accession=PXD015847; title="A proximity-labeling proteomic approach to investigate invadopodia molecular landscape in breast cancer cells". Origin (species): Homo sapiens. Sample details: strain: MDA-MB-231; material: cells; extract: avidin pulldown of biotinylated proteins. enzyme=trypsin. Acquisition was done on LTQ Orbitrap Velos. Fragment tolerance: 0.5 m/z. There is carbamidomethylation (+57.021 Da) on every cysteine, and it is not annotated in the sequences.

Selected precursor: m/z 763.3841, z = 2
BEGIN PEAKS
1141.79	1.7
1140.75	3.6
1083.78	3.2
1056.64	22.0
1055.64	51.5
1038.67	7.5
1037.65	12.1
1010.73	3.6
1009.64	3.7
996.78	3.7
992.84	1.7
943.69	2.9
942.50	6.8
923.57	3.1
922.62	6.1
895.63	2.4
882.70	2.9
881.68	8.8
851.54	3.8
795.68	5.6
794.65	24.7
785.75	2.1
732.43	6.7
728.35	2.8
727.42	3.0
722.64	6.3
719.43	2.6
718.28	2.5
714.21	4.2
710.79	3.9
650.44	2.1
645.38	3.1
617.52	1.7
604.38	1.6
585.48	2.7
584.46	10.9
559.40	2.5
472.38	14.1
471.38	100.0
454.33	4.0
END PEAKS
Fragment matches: 471.38 y4 | 584.46 y5 +L | 794.65 y7 +PL | 881.68 y8 +S | 996.78 y9 +D | 1083.78 y10 +S | 1140.75 y11 +G | 645.38 b7 | 732.43 b8 +S | 942.50 b10 +PL | 1055.64 b11 +L | 454.33 y4-NH3 | 1037.65 b11-H2O | 472.38 y4 M+1 | 585.48 y5 M+1 | 795.68 y7 M+1 | 882.70 y8 M+1 | 943.69 b10 M+1 | 1056.64 b11 M+1 | 1141.79 y11 M+1
ID: [Formyl]-AASQGSDSPLLPAQR
Chance of being right: 50%
Also possible: AAS[Formyl]QGSDSPLLPAQR (prob. 35%)
Localization is not certain.
From protein: SH3 and PX domain-containing protein 2A (SH3PXD2A, Q5TCZ1)
Protein positions: 1036-1050
Neutral mass: 1524.754 Da